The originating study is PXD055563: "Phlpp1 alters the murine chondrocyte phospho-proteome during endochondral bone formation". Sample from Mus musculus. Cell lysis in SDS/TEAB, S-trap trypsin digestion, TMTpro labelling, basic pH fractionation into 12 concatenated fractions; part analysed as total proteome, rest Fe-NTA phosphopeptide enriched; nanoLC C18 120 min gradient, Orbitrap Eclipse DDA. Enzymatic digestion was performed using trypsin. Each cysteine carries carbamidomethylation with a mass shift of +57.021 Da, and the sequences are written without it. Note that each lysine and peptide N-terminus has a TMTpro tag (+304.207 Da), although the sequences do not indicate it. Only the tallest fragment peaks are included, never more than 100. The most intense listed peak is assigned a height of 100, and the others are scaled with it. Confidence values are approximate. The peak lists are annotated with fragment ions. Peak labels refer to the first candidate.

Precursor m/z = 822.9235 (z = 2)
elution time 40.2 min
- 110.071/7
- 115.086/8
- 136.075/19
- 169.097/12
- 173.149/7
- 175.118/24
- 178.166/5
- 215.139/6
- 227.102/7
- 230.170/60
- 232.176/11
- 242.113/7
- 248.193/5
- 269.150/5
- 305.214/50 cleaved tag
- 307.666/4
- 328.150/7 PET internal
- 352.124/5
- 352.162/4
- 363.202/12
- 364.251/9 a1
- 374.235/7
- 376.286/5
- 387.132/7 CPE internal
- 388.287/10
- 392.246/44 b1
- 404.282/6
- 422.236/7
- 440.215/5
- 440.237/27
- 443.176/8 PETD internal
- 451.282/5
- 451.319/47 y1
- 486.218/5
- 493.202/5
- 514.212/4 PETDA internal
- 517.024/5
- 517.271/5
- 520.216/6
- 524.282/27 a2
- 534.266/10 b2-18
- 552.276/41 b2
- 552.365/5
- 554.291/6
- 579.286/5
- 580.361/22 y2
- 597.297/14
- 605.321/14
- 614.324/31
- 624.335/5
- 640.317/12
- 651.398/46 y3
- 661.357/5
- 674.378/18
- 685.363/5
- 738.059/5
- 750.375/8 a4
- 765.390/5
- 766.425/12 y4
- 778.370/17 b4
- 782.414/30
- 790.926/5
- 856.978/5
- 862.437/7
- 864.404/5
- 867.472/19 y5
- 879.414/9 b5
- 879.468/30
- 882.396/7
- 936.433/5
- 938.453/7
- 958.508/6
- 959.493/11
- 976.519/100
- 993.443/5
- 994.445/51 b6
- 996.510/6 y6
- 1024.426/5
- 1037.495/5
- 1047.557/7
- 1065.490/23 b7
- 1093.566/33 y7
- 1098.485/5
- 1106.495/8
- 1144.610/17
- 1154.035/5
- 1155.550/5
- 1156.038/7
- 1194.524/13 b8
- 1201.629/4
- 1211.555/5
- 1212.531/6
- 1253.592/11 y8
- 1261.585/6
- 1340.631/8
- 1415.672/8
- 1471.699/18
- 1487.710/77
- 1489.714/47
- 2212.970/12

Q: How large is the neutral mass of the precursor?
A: Neutral mass: 1643.832 Da; formula: (m/z − 1.00728) × 2.

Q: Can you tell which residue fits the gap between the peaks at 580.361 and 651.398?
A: The residue mass of alanine (A) is 71.037, which matches the gap of 71.037.

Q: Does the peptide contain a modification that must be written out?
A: Negative.

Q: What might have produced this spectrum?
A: SCPETDAEK, secure

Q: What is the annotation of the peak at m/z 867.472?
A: It is y5 at m/z 867.472: the last 5 residues (TDAEK), charge 1+.

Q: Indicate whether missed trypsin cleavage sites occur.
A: It has none.

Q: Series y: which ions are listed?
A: y1, y2, y3, y4, y5, y6, y7 and y8.

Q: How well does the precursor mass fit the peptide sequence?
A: With a calculated m/z of 822.9234, the error comes to +0.2 ppm.